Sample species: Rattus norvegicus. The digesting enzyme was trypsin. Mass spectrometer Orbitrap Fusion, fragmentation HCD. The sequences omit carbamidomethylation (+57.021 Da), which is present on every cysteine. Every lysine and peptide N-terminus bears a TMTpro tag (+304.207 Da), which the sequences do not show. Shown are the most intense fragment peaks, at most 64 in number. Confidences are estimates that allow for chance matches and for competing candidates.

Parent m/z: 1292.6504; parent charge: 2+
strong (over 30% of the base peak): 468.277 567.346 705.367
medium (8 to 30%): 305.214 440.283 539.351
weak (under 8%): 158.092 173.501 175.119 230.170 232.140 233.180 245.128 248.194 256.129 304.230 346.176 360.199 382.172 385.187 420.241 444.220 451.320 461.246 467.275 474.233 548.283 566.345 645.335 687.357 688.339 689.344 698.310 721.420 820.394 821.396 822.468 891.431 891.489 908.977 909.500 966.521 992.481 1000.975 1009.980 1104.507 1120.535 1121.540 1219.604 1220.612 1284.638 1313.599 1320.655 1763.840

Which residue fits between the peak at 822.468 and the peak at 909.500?
Peak-to-peak difference 87.032; matches serine (S), residue mass 87.032.

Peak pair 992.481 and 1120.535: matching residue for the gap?
The gap is 128.054, which matches glutamine (Q), residue mass 128.059.

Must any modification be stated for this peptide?
Nope.

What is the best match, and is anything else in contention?
YVPGTSGPSNTVQTADPFTGAGR
Probability: 0.99

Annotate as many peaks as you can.
y1 at 175.119, y2 at 232.140, y4 at 360.199, y5 at 461.246, y7 at 705.367, y8 at 820.394, y9 at 891.431, y10 at 992.481, y11 at 1120.535, y12 at 1219.604, y13 at 1320.655, b1 at 468.277, b2 at 567.346, b4 at 721.420, b5 at 822.468, b6 at 909.500, b7 at 966.521, y1-NH3 at 158.092, y5-NH3 at 444.220, y7-H2O at 687.357, y7-NH3 at 688.339, y21-NH3²⁺ at 1000.975, b6-H2O at 891.489, a1 at 440.283, a2 at 539.351, int(PF) at 245.128, int(PGT) at 256.129, int(PFT) at 346.176, int(PFTGA) at 474.233, intact tag at 305.214, y8 iso1 at 821.396, y11 iso1 at 1121.540, y12 iso1 at 1220.612

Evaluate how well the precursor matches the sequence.
By calculation the m/z is 1292.6518, which means an error of -1.1 ppm.

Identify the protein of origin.
Phospholipase A-2-activating protein (Plaa, P54319), residues 477 to 499.

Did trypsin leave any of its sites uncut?
The peptide contains none.